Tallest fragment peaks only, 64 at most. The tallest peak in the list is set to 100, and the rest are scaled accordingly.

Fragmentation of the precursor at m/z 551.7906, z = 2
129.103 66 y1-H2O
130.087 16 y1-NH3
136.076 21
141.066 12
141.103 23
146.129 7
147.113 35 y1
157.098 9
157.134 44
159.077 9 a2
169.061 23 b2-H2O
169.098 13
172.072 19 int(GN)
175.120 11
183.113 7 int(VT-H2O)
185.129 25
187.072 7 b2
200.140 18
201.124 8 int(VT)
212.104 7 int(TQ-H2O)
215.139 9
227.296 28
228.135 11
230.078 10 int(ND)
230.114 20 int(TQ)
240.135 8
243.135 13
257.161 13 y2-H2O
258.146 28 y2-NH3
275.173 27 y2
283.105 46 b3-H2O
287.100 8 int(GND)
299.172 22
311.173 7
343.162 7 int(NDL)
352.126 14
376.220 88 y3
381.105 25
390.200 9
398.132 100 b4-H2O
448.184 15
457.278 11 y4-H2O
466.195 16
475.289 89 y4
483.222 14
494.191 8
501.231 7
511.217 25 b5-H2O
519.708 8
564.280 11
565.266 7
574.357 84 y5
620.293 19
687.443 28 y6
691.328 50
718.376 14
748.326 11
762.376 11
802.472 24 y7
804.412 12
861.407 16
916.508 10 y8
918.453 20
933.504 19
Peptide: EGNDLVVTQK
Confidence in the match: high
Formula: C46H79N13O18 | Calculated monoisotopic mass: 1101.5666 Da | Error: +0.0 ppm | Intensity explained: 58% | Order not fixed by the main ion series: E1-G2

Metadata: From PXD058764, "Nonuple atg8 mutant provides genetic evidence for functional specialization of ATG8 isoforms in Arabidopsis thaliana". The specimen is from Arabidopsis thaliana. The study tests whether the nine ATG8 isoforms of Arabidopsis thaliana have specialised functions, using a nonuple atg8 mutant complemented with single isoforms. Proximity labelling proteomics (TurboID fused to ATG8A or ATG8H, with TurboID alone as control) in seedlings under nitrogen starvation or control medium identifies isoform-specific interactors. Sample details: strain: Col-0; material: seedlings, 7-day-old; extract: streptavidin pull-down of biotinylated proteins, on-bead trypsin digest. The digestion used trypsin. The fragmentation method was HCD, and the measurements were made on Orbitrap Exploris 480.